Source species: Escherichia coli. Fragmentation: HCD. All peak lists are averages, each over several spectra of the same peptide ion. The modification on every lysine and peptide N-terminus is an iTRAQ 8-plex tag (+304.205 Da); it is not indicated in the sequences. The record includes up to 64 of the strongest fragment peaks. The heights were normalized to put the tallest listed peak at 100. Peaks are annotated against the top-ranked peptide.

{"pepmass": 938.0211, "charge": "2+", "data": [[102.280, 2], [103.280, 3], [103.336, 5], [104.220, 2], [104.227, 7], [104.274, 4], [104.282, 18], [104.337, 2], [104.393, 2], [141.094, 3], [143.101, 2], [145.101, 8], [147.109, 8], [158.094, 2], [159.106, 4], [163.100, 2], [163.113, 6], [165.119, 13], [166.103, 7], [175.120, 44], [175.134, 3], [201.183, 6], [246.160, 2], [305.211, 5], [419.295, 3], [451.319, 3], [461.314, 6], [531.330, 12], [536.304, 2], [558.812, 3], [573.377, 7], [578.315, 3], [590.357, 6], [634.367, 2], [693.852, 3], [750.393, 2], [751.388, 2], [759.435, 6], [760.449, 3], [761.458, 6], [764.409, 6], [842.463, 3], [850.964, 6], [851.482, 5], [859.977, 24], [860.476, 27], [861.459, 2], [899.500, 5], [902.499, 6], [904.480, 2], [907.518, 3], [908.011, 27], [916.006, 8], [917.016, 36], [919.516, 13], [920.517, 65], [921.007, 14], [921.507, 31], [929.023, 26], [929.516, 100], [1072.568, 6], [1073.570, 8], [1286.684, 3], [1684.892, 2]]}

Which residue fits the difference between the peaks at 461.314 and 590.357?
The residue mass of glutamate (E) is 129.043, which matches the gap of 129.043.

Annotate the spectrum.
175.120 = y1 +R, 246.160 = y2 +A, 573.377 = y5 +TLI, 759.435 = y7 +GE, 1072.568 = y10 +PSE, 461.314 = b1 +R, 590.357 = b2 +E, 558.812 = b7^2+, 850.964 = b13^2+, 158.094 = y1-17, 578.315 = b8-18^2+, 693.852 = b10-17^2+, 750.393 = b11-17^2+, 842.463 = b13-17^2+, 929.023 = parent-18^2+, 929.516 = parent-17^2+, 305.211 = cleaved tag, 760.449 = y7 iso1, 1073.570 = y10 iso1

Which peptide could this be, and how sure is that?
1. REGRPSEGETLIAR (0.99)

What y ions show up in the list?
y1, y2, y5, y7 and y10.